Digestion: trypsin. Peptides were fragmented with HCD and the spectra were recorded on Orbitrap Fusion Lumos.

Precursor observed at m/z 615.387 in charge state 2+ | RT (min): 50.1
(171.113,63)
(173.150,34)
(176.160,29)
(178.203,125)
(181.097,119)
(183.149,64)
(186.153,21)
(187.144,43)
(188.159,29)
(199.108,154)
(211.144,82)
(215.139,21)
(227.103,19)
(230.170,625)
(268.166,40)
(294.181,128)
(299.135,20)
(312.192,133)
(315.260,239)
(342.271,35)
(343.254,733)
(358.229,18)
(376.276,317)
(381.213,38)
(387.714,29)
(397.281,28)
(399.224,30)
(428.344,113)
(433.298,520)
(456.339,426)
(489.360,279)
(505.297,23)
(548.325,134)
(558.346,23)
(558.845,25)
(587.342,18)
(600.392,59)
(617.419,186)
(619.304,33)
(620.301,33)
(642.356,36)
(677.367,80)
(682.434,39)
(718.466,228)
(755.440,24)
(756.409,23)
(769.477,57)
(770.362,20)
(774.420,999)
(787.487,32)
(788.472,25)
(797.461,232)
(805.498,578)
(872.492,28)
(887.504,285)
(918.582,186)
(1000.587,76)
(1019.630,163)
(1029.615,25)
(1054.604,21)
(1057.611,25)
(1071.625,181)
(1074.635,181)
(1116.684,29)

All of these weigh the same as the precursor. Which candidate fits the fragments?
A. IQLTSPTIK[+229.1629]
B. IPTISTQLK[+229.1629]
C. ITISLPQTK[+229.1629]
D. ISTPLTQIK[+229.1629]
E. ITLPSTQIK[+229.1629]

B fits best. Matched b and y fragment ions: 4 for A, 11 for B, 4 for C, 7 for D and 8 for E.

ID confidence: almost certain
Identified fragments:
183.149: a2
211.144: b2
230.170: tag ion
294.181: b3-H2O
312.192: b3
376.276: y1
399.224: internal PTIS
489.360: y2
558.845: y8++
600.392: y3-NH3
617.419: y3
718.466: y4
787.487: y5-H2O
788.472: y5-NH3
805.498: y5
918.582: y6
1019.630: y7
1116.684: y8